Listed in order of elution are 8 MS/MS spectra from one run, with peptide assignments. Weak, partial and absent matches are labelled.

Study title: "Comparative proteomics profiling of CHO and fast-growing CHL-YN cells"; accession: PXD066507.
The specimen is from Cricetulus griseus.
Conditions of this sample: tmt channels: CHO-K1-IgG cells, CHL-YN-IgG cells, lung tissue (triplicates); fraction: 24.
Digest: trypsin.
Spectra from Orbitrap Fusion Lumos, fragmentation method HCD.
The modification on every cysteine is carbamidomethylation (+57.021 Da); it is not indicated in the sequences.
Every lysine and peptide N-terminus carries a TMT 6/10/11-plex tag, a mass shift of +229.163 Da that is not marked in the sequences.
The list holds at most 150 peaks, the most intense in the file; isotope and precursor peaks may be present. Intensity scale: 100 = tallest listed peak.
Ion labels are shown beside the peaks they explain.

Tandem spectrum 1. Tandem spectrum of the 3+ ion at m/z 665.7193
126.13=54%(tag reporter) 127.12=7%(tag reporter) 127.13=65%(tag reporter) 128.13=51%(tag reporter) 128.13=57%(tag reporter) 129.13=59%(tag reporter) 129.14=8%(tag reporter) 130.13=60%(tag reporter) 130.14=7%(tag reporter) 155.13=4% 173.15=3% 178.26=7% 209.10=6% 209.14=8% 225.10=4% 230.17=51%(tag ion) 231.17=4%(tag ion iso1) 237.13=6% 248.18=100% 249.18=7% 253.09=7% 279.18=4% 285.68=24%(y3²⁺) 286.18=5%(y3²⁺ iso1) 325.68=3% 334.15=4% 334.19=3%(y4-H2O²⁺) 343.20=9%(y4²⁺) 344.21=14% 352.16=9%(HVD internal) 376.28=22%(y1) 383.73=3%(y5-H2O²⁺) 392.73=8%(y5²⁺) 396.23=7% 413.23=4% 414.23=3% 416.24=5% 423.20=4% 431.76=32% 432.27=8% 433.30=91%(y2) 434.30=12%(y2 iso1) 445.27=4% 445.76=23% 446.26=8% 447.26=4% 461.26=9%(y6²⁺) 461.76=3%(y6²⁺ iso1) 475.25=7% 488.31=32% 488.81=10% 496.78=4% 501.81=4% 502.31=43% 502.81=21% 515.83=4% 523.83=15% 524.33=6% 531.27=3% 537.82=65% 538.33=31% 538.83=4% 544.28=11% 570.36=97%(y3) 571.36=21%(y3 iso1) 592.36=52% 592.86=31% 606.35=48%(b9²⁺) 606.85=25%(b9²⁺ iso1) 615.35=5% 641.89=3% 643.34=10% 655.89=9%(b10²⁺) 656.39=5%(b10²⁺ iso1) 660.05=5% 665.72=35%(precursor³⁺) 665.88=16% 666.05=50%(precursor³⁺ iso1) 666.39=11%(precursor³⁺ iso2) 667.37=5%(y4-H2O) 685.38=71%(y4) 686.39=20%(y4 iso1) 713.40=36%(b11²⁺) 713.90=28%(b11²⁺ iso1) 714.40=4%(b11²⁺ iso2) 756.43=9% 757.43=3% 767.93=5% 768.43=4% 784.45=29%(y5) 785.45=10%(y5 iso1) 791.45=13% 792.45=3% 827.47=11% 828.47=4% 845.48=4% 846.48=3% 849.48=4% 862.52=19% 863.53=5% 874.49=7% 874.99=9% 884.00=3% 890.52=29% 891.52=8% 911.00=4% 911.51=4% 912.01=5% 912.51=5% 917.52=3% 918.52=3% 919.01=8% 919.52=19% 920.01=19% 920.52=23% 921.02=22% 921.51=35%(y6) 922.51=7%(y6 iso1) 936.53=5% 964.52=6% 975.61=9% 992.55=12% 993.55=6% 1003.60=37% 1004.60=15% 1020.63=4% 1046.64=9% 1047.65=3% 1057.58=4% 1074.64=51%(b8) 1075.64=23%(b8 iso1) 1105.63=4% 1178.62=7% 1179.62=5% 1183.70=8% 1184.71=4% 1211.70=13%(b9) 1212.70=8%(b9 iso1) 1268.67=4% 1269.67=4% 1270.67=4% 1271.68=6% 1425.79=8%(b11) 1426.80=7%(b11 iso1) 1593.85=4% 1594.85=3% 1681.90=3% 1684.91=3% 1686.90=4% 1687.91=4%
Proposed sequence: FPVVTIMGHVDHGK
Match confidence: 40%

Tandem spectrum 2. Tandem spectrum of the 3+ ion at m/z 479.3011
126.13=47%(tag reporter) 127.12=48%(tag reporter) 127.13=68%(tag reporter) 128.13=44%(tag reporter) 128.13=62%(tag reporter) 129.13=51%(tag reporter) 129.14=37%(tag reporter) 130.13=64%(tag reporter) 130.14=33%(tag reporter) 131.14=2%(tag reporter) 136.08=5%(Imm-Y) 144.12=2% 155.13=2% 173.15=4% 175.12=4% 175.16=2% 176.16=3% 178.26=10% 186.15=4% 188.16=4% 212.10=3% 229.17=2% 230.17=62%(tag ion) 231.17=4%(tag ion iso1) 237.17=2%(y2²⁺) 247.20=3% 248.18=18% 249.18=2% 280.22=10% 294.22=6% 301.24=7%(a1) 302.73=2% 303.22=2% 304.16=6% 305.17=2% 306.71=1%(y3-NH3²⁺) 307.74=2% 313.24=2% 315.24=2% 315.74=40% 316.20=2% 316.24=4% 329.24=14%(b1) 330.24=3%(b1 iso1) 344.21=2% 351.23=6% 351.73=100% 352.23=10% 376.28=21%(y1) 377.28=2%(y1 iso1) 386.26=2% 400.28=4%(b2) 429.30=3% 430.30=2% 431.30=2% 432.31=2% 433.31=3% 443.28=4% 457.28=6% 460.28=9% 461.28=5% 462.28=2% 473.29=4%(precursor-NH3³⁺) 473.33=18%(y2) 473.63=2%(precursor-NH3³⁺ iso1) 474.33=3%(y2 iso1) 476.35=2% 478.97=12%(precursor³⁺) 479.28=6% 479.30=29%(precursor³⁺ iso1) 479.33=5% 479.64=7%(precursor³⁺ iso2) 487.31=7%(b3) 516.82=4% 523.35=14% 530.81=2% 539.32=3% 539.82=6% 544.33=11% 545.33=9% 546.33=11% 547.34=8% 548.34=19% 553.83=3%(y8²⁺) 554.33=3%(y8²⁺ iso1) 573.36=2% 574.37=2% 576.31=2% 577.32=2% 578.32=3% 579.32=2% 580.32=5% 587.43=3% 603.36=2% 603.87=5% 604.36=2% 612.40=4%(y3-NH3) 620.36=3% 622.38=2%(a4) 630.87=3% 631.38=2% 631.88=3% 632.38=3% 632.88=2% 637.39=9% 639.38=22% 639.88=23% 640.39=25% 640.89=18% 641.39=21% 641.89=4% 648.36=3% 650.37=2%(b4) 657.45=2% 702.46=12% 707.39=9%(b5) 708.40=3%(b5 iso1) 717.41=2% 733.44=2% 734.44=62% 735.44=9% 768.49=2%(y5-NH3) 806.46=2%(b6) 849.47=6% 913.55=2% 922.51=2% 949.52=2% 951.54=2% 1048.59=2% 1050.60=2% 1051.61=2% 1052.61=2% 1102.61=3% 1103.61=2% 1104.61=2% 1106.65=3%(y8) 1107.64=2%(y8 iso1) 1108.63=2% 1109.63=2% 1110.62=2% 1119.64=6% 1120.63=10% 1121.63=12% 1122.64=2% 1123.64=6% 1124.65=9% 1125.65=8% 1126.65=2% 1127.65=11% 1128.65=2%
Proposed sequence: VASYGVRPK as its M+1 isotope
Match confidence: 90%
Chemical formula: C60[13C]8H113N15[15N]2O16

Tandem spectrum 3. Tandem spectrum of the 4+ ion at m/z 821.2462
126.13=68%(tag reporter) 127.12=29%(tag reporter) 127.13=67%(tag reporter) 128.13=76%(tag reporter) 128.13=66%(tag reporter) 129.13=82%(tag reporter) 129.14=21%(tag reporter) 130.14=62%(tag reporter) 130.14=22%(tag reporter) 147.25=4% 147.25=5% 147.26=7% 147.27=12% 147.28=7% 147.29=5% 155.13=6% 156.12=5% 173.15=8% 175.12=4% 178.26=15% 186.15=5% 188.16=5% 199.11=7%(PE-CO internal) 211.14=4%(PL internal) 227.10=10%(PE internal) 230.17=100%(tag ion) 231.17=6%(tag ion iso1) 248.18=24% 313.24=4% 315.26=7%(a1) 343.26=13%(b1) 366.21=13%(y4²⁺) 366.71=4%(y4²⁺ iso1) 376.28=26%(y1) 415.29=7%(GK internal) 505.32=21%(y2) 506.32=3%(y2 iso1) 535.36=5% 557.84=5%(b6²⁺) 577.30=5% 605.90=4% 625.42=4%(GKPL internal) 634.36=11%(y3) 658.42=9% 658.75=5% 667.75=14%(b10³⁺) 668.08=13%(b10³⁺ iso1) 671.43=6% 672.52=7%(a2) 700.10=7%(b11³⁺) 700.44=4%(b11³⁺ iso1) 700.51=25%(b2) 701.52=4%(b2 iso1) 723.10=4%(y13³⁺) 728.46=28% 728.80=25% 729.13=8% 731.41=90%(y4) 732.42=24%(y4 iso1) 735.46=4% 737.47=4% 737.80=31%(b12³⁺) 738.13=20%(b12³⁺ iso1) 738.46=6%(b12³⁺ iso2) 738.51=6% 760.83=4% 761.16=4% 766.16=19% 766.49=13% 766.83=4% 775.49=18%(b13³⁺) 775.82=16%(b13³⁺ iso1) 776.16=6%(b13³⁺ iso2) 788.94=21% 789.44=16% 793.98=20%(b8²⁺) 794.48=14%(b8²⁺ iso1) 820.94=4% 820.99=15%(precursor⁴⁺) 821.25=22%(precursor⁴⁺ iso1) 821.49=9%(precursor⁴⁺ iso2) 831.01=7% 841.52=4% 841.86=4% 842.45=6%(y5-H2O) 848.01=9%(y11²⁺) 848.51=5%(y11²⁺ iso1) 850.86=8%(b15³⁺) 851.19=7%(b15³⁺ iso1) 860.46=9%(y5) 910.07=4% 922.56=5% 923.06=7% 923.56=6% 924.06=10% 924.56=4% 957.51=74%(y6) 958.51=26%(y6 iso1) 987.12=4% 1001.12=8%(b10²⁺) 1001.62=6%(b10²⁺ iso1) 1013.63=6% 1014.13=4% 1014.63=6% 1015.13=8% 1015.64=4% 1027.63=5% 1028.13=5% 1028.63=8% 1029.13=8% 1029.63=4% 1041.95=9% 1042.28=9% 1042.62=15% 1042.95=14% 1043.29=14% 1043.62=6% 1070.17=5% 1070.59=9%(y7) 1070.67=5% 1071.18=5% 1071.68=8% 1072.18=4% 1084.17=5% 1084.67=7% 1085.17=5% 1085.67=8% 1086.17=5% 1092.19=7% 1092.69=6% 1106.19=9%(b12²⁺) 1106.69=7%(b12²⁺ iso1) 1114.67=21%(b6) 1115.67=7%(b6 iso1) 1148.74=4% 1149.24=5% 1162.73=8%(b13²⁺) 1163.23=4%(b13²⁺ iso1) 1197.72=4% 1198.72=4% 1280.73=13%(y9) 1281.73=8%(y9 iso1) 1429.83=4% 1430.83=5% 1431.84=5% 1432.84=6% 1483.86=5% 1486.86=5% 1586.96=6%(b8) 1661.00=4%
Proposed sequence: LKPAMDKDGKPLLPEPEEK as its M+1 isotope
Match confidence: 99%
Chemical formula: C135[13C]20H259N28[15N]5O40S

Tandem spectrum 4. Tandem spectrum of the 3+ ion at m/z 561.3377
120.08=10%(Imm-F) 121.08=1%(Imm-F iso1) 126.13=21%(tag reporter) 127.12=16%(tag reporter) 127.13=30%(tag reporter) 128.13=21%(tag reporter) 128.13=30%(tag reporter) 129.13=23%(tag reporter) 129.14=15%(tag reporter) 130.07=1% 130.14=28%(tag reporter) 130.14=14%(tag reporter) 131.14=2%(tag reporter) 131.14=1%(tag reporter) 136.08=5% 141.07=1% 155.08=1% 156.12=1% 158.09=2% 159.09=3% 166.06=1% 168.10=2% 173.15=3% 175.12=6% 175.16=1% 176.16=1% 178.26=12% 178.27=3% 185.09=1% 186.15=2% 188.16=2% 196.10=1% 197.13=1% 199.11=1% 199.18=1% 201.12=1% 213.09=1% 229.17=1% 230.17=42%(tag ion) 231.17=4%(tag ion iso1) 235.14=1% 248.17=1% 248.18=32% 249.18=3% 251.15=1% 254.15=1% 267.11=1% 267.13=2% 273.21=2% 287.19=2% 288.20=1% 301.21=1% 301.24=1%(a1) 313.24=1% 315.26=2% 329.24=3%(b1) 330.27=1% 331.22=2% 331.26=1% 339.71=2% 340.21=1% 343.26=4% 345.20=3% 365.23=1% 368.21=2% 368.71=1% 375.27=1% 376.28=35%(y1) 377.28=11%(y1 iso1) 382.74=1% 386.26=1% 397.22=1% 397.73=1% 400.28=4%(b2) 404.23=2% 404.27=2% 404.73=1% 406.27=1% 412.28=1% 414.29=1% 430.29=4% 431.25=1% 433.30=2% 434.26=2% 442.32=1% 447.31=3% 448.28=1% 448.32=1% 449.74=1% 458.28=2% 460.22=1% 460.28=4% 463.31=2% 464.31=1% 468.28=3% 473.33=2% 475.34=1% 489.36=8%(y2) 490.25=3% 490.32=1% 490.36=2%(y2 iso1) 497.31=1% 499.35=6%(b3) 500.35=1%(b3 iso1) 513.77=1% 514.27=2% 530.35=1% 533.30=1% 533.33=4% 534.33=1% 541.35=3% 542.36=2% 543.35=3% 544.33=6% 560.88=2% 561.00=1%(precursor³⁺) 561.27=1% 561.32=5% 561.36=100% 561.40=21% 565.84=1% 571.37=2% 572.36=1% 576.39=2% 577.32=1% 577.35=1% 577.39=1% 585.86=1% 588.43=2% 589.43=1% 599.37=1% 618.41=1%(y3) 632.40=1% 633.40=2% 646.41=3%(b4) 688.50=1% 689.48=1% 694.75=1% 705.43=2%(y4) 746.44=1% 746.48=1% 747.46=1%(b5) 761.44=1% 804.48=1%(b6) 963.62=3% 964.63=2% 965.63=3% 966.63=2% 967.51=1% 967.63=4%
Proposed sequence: VAVFTGTASEIK as its M+1 isotope
Match confidence: 99%
Chemical formula: C71[13C]8H131N15[15N]2O22

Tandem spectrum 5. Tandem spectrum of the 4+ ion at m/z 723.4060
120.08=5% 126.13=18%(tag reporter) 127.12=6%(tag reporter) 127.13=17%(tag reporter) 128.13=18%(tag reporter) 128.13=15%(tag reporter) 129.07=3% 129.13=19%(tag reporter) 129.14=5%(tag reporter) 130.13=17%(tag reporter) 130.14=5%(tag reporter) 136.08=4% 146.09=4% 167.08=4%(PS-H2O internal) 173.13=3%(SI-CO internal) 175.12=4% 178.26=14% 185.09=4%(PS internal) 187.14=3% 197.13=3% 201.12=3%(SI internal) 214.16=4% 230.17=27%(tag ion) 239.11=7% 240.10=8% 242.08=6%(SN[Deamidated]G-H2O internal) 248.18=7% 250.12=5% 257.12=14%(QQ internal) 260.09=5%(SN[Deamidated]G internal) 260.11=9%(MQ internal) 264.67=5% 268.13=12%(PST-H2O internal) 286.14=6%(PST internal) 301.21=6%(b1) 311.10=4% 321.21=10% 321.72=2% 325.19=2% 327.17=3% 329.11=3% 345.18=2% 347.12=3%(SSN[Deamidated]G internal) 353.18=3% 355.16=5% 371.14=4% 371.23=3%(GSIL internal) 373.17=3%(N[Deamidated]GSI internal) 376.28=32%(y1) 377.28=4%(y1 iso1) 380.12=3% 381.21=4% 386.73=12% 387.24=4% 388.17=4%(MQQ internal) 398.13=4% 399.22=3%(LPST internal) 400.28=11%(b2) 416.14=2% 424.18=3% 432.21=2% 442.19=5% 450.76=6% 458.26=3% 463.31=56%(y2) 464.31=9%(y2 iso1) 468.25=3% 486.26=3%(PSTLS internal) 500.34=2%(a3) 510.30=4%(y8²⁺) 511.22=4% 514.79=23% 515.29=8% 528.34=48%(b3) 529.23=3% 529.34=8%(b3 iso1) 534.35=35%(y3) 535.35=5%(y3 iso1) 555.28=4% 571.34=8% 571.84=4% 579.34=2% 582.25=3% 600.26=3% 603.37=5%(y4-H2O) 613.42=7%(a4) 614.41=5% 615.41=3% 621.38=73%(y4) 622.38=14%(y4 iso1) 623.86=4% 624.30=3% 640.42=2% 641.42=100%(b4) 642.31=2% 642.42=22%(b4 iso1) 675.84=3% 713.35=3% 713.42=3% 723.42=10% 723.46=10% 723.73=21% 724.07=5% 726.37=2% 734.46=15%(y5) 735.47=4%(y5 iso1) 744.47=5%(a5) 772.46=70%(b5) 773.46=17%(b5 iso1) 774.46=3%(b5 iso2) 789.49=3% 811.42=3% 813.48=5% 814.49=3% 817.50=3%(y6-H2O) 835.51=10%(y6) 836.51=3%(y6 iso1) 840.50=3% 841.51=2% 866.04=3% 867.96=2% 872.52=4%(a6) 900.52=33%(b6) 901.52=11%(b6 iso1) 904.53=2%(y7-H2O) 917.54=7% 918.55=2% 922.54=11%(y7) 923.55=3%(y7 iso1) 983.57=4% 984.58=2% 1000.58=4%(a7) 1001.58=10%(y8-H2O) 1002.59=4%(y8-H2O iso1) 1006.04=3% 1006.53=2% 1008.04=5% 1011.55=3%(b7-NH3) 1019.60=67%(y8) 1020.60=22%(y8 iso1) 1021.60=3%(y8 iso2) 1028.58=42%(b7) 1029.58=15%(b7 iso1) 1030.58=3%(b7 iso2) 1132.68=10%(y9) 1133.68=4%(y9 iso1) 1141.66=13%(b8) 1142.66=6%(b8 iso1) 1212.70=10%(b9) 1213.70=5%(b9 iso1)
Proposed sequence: AVQLMQQIASSN[Deamidated]GSILPSTLSASK
Match confidence: 90%
Chemical formula: C119[13C]8H218N30[15N]2O41S

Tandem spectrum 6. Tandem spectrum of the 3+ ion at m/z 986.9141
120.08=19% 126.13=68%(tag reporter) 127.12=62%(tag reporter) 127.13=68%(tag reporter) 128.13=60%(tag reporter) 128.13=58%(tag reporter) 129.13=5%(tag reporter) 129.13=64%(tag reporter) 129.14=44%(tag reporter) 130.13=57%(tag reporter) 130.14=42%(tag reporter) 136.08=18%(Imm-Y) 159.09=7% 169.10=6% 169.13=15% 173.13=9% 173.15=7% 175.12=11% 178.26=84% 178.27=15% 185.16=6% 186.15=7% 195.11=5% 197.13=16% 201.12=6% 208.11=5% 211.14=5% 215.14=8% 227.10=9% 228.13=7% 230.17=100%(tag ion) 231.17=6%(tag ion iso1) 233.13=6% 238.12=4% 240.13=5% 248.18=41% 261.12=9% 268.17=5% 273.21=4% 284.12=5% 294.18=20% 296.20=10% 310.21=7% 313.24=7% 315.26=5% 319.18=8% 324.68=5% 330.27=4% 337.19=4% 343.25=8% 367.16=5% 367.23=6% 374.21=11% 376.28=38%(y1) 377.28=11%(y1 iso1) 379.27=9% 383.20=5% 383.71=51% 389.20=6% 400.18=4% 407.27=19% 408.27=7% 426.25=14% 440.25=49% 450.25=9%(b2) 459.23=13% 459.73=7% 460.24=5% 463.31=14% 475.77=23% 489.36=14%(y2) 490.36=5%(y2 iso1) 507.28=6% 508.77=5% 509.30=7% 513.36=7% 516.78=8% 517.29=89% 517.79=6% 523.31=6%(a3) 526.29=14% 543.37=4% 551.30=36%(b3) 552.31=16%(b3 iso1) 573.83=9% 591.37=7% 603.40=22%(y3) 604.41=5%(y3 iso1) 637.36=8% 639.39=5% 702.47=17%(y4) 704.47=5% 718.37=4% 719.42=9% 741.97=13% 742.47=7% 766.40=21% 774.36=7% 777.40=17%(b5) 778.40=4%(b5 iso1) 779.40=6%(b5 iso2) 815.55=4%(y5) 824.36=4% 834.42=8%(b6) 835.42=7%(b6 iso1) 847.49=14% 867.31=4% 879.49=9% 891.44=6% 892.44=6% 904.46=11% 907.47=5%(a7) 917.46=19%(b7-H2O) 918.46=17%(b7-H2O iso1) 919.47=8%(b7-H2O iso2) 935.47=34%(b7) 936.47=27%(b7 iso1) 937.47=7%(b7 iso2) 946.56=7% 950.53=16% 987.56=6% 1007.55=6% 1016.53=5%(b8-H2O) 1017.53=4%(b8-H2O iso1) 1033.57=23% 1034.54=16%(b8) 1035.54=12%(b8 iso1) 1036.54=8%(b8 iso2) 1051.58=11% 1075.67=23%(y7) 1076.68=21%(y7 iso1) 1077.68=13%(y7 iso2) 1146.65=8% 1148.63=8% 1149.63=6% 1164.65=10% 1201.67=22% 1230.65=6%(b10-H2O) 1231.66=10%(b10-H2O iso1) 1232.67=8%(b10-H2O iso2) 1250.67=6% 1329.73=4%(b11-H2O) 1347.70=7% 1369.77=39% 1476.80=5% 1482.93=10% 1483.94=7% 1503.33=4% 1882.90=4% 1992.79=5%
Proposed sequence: GYTPEGTVLTVQPPVLPYIVNIK as its M+2 isotope
Match confidence: 99%
Chemical formula: C134[13C]8H228N28[15N]2O37

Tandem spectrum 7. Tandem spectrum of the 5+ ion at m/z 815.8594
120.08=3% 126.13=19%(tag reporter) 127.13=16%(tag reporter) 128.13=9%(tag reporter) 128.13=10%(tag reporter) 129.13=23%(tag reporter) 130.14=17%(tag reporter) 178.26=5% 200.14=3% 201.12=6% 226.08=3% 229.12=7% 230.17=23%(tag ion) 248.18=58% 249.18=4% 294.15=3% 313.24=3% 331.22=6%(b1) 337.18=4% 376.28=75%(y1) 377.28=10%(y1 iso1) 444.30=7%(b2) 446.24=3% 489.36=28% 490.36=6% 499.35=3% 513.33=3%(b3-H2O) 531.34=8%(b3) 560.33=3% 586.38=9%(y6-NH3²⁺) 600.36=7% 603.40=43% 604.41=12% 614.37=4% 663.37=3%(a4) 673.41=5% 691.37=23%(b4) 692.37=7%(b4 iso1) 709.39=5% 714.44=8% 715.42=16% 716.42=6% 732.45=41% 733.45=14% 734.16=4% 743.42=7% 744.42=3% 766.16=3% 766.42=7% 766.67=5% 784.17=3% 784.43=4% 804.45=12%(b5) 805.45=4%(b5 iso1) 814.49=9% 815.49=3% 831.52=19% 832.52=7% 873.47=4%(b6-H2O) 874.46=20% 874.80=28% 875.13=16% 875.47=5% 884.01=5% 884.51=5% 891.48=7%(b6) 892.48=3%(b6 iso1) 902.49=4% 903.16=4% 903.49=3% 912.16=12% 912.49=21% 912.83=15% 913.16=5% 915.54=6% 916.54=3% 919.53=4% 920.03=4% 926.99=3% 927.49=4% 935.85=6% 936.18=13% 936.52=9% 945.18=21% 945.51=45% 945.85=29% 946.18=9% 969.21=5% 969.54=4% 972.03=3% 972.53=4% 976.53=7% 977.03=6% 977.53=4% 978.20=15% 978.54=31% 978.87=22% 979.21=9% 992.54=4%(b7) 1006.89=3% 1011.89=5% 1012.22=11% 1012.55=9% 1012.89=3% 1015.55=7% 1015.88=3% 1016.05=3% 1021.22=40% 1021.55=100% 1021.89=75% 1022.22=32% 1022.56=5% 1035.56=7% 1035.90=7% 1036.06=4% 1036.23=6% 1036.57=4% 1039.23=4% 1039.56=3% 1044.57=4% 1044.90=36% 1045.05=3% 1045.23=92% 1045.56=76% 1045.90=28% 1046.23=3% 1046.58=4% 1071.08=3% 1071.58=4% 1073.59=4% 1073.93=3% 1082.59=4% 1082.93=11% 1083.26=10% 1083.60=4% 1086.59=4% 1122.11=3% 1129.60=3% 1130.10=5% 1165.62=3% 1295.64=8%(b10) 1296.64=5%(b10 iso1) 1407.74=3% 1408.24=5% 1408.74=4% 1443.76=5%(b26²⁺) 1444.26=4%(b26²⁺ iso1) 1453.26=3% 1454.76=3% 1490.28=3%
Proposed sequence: TLSCLSTSTDAASVVHSTDLVVEAIVENLKVK as its M+1 isotope
Match confidence: 90%
Chemical formula: C169[13C]12H308N41[15N]3O58S

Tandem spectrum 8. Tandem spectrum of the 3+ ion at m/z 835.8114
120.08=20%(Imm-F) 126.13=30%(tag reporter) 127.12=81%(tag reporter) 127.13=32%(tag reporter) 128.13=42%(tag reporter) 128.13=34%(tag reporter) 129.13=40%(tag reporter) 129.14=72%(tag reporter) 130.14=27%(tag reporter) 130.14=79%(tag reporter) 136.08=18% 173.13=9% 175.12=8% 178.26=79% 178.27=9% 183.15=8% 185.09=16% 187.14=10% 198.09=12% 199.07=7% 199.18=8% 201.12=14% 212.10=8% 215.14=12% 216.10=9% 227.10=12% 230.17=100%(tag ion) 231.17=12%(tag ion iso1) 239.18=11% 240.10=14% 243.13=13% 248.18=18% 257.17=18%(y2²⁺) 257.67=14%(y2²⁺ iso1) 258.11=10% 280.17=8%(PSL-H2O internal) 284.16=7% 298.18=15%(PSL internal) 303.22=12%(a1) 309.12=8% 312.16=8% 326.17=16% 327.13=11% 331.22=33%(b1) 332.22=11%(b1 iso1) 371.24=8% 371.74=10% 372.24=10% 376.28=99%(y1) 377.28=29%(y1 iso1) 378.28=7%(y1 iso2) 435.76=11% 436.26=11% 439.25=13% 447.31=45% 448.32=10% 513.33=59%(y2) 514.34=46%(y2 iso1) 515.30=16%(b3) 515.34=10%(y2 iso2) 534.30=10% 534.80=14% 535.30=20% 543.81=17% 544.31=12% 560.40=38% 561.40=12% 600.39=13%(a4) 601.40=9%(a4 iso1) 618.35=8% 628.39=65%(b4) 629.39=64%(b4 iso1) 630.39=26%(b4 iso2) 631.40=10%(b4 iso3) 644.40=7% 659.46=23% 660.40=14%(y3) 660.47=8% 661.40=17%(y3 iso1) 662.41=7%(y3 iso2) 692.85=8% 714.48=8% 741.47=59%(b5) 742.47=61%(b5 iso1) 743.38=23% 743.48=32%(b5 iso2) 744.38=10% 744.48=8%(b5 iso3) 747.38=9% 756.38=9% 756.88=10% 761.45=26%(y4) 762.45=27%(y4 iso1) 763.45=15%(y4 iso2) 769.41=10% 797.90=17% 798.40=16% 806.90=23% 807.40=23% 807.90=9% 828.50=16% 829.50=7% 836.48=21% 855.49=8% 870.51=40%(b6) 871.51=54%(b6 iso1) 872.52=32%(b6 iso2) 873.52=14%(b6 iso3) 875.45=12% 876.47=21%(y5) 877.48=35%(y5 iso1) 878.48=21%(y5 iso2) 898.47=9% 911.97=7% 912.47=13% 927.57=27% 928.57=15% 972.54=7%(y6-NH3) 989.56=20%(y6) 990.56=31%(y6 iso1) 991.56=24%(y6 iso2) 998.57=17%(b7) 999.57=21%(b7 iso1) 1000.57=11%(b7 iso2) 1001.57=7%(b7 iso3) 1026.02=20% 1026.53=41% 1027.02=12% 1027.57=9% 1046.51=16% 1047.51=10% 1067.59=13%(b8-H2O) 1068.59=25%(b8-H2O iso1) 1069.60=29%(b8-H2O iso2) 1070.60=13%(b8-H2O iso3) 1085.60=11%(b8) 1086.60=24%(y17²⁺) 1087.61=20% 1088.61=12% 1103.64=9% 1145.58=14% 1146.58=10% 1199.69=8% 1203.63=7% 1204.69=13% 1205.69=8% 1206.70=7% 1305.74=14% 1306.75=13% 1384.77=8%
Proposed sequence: TPSLLEQSITTIIDTFHK as its M+3 isotope
Match confidence: 90%
Chemical formula: C108[13C]8H190N24[15N]2O34 | Organism: Cricetulus griseus